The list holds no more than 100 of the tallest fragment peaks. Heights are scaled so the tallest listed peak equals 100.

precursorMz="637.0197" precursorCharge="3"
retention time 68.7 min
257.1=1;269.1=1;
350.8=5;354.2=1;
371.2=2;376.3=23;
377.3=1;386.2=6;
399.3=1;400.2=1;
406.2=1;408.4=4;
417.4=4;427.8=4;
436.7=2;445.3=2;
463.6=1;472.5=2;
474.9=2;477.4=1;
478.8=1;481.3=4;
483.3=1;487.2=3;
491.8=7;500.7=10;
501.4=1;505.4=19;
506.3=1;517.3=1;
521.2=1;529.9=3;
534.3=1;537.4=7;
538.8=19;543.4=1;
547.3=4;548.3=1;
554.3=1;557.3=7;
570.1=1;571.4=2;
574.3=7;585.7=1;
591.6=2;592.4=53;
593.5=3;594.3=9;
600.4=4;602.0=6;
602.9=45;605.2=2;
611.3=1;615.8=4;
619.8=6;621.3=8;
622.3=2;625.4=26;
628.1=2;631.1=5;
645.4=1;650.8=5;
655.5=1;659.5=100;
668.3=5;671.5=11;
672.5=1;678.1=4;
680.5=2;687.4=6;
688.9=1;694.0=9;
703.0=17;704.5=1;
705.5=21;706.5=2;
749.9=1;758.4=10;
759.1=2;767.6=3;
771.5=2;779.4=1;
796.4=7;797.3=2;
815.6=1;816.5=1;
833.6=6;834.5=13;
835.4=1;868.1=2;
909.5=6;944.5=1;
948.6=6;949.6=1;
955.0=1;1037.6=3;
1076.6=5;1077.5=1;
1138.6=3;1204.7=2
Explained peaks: 376.3 is y1, 505.4 is y2, 592.4 is y3, 705.5 is y4, 833.6 is y5, 417.4 is y5 2+, 481.3 is y6 2+, 619.8 is y8 2+, 600.4 is b3, 671.5 is b4, 834.5 is b5, 948.6 is b6, 1076.6 is b7, 1204.7 is b8, 602.9 is b8 2+, 659.5 is b9 2+, 574.3 is y3-H2O, 687.4 is y4-H2O, 694.0 is b10-H2O 2+, 758.4 is b11-H2O 2+, 538.8 is b7 2+ or y7 2+, 703.0 is b10 2+ or y10-H2O 2+, 377.3 is y1 iso1, 506.3 is y2 iso1, 593.5 is y3 iso1, 672.5 is b4 iso1, 706.5 is y4 iso1, 835.4 is b5 iso1, 949.6 is b6 iso1, 1077.5 is b7 iso1
Call: [TMT6plex]-QELAYNQQLSEK[TMT6plex]
Confidence in the match: 0.99
Mods: a TMT 6/10/11-plex tag on the N-terminus and a TMT 6/10/11-plex tag on K12
Theoretical neutral mass: 1908.0358 Da
Intensity explained: 65%
Backbone bonds with an ion: 9 of 11
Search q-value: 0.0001

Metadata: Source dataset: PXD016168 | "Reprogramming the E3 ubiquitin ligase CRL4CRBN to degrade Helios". The sample was sourced from Homo sapiens. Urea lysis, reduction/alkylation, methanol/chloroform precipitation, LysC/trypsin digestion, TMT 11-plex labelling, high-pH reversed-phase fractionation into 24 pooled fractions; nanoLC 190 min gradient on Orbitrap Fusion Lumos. The sample: run type: fraction series; strain: Jurkat; material: cells; health: T-cell acute lymphoblastic leukemia cell line; time: 4 hours; tmt channels: vehicle (DMSO) x3, ALV1 1 µM, ALV2 1 µM; fraction: 21. The protease used was trypsin. How were the spectra acquired? On Orbitrap Fusion Lumos, using CID. Fragment tolerance: 0.5 m/z.